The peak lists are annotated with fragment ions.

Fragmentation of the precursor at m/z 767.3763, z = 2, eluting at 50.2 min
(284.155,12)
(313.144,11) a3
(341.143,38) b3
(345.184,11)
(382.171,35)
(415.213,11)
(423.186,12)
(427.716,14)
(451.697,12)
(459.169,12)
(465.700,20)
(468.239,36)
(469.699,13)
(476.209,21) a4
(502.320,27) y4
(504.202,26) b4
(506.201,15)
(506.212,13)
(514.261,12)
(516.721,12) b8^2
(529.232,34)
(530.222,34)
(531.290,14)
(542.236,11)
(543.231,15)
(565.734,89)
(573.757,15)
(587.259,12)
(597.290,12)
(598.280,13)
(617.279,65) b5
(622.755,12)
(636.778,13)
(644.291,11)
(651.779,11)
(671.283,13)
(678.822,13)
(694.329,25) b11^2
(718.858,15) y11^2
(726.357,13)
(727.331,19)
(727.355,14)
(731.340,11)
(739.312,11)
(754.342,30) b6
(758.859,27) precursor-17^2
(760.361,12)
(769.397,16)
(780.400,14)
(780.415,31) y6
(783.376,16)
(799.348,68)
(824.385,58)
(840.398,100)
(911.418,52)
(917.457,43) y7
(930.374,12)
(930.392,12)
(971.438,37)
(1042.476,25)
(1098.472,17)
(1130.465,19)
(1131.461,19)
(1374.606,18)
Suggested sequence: PNEYIHYDLLEK
Confidence in the match: 99%
Error: -8.5 ppm; Cleavages seen: 7 of 11; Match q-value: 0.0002; Precursor neutral mass: 1532.738 Da

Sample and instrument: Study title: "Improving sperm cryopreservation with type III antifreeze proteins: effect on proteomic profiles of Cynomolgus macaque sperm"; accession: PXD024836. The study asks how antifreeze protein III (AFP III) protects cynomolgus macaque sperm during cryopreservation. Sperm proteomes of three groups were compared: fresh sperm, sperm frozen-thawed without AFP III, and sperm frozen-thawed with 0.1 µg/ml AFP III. Conditions of this sample: organism: Macaca fascicularis; material: sperm. Cleavage enzyme: trypsin. Acquisition was done on timsTOF Pro.